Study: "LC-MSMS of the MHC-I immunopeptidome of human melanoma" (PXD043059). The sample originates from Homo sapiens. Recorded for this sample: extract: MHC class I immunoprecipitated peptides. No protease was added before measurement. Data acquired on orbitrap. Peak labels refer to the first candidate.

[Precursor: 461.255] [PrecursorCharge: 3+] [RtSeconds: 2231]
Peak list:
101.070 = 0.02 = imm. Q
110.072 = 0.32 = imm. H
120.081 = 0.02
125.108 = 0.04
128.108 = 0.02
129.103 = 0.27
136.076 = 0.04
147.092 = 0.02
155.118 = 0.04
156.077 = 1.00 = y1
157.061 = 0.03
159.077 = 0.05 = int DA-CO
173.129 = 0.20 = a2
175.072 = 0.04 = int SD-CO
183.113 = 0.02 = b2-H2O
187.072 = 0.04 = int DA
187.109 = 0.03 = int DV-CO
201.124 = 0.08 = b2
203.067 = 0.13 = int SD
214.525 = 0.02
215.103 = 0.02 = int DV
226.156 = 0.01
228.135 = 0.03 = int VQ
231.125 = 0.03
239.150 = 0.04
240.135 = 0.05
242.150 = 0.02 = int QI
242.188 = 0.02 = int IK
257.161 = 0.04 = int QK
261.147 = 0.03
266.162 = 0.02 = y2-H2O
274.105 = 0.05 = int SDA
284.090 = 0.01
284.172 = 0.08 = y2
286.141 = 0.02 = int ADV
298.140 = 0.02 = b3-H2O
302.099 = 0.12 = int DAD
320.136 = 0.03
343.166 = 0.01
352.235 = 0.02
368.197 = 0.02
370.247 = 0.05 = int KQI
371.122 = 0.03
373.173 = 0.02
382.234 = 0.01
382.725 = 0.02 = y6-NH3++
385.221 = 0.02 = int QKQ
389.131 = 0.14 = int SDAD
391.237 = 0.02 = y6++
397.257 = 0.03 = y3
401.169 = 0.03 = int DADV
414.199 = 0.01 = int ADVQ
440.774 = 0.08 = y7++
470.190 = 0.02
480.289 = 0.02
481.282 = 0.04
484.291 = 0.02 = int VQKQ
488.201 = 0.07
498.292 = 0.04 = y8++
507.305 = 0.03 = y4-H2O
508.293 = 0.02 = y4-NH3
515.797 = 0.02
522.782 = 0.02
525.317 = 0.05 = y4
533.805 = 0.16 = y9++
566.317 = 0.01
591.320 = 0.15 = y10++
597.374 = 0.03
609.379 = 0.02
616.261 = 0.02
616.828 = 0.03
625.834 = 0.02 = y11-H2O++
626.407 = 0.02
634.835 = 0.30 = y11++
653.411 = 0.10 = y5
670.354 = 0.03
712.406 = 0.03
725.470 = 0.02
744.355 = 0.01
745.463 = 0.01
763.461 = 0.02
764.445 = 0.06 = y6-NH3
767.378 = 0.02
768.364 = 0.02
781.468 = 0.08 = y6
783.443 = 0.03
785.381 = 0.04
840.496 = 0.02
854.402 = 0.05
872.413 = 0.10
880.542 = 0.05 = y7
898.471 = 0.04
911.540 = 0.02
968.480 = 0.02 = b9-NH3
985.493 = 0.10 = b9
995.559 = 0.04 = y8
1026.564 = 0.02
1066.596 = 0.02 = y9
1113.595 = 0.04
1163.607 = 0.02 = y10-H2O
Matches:
* LSDADVQKQIKH (0.99)
Modified residues: none
Matched intensity: 71%
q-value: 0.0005
Protein match: V-type proton ATPase subunit E 1 (ATP6V1E1, P36543)
Position in protein: 3-14
Taxon: Homo sapiens
Measured neutral mass: 1380.743 Da
Order not fixed by the main ion series: none